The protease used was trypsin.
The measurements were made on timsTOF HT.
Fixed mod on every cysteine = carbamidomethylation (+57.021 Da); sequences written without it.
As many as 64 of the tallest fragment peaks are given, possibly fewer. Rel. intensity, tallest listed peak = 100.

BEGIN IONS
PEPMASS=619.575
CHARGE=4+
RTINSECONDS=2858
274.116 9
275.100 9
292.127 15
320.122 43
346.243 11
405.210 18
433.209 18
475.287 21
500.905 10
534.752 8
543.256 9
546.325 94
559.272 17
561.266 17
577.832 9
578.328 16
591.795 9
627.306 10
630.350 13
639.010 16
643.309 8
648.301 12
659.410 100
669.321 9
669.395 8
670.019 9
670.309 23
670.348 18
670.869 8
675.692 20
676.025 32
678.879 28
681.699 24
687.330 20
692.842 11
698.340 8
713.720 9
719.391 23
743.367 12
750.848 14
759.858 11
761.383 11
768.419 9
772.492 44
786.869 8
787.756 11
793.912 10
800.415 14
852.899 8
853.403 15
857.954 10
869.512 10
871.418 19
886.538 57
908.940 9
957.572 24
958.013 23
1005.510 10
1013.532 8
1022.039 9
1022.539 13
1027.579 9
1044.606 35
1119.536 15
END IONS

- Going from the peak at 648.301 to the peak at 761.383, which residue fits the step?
  The two peaks differ by 113.082; this matches leucine or isoleucine (L/I), residue mass 113.084.

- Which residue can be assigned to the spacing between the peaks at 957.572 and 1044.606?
  They sit 87.034 apart, and that matches serine (S) (residue mass 87.032).

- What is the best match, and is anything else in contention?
  N[+0.9840]GFIQSLKDDPSQSANLLAEAKK
Certainty: almost certain
Could also be: -

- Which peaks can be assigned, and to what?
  {"659.410": "y6", "546.325": "y5", "886.538": "y8", "772.492": "y7", "320.122": "b3", "1044.606": "y10", "678.879": "y13++", "957.572": "y9", "681.699": "y19+++", "719.391": "y20+++", "958.013": "y18++", "475.287": "y4", "433.209": "b4", "405.210": "a4", "561.266": "b5", "639.010": "y18+++", "578.328": "y11-NH3++", "292.127": "a3", "1119.536": "b10", "750.848": "b14-H2O++", "1022.539": "y19++ isotope", "630.350": "y12++", "743.367": "b7-H2O", "648.301": "b6", "759.858": "b14++", "346.243": "y3", "761.383": "b7", "793.912": "y15++", "869.512": "y8-NH3", "857.954": "y16++", "1022.039": "y19++", "543.256": "b5-H2O", "577.832": "y11-H2O++", "908.940": "b17++", "1027.579": "y10-NH3", "768.419": "y21+++", "786.869": "b15-NH3++", "643.309": "b12-H2O++", "1013.532": "y19-NH3++"}

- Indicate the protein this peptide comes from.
  Immunoglobulin G-binding protein A (spa, P38507, Staphylococcus aureus), residues 181 to 203.